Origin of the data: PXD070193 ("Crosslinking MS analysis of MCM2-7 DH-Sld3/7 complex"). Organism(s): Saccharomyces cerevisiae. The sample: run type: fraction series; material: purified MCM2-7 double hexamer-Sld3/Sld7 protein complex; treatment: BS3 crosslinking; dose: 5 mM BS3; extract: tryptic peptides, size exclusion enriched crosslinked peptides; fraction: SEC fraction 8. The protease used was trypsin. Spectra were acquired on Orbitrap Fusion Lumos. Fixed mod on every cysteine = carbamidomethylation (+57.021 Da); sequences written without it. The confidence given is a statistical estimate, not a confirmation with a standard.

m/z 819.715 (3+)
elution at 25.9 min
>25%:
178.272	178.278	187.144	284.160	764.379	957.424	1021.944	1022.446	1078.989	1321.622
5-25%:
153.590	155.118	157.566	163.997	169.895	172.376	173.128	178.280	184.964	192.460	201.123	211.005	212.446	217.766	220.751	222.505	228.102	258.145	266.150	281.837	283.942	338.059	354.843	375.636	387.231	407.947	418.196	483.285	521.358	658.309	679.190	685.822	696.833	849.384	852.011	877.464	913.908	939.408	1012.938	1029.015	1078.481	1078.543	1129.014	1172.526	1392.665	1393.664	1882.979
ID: LSTIESESSMANESNIGDESTKK
Probability: 99%
Monoisotopic mass: 2456.1224 Da
Matched intensity: 55%
Source protein: Minichromosome maintenance protein 5 (MCM5, P29496)
Position in protein: 212-234
Protein's organism: Saccharomyces cerevisiae
Observed mass: 2456.123 Da
Stretches of unproven order: S8-M10, N12-E13, S14-N15, G17-K23
Peak assignments:
- y7, 764.38
- y8, 877.46
- y10, 1078.54
- y12, 1321.62
- y13, 1392.67
- y13²⁺, 696.83
- y16²⁺, 849.38
- y17²⁺, 913.91
- y18²⁺, 957.42
- y19²⁺, 1021.94
- y20²⁺, 1078.48
- y21²⁺, 1129.01
- y22²⁺, 1172.53
- b2, 201.12
- y19-H2O²⁺, 1012.94
- b3-H2O, 284.16
- a2, 173.13
- y19²⁺ iso1, 1022.45
- y20²⁺ iso1, 1078.99
- y13 iso1, 1393.66